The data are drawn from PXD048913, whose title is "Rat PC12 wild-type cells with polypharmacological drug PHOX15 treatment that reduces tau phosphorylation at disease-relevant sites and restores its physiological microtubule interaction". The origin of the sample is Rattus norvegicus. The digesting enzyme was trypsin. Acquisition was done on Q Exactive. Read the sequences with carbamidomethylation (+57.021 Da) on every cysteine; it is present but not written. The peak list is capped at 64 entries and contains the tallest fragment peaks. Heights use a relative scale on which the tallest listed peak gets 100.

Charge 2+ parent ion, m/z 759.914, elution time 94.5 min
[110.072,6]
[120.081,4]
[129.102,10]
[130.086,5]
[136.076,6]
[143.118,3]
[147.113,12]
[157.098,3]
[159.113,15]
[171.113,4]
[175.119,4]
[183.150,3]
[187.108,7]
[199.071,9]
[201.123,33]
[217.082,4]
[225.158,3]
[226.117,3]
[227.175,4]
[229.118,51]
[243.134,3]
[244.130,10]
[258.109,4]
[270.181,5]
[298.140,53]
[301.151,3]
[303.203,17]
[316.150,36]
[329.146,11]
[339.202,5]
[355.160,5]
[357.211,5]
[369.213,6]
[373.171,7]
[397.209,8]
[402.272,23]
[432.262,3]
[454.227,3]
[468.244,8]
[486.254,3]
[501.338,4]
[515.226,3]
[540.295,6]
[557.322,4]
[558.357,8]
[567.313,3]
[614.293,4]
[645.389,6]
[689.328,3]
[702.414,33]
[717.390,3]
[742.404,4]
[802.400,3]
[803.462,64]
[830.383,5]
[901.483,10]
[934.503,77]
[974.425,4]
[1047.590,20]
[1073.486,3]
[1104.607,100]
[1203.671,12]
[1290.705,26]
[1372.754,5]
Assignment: VESVGLMTGSGVVGVK
Est. probability: 0.99
Close rivals: none found
Theoretical neutral mass: 1517.8123 Da; Intensity explained: 83%; Cleavages seen: 13 of 15; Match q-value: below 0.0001; From protein: Multifunctional protein CAD (Cad, A0A8I5ZMM2); Location: 1326-1341; Species: Rattus norvegicus; Measured neutral mass: 1517.813 Da
Annotation: [(147.113, "y1"), (303.203, "y3"), (402.272, "y4"), (501.338, "y5"), (558.357, "y6"), (645.389, "y7"), (702.414, "y8"), (803.462, "y9"), (934.503, "y10"), (1047.590, "y11"), (1104.607, "y12"), (1203.671, "y13"), (1290.705, "y14"), (229.118, "b2"), (316.150, "b3"), (129.102, "y1-18"), (130.086, "y1-17"), (298.140, "b3-18"), (397.209, "b4-18"), (454.227, "b5-18"), (567.313, "b6-18"), (201.123, "a2"), (143.118, "internal GL-28"), (157.098, "internal VG"), (159.113, "internal SV-28"), (171.113, "internal GL"), (187.108, "internal SV"), (199.071, "internal ES-18"), (217.082, "internal ES"), (226.117, "internal SVG-18"), (244.130, "internal SVG"), (270.181, "internal VGL"), (301.151, "internal GSGV"), (357.211, "internal SVGL"), (373.171, "internal ESVG")]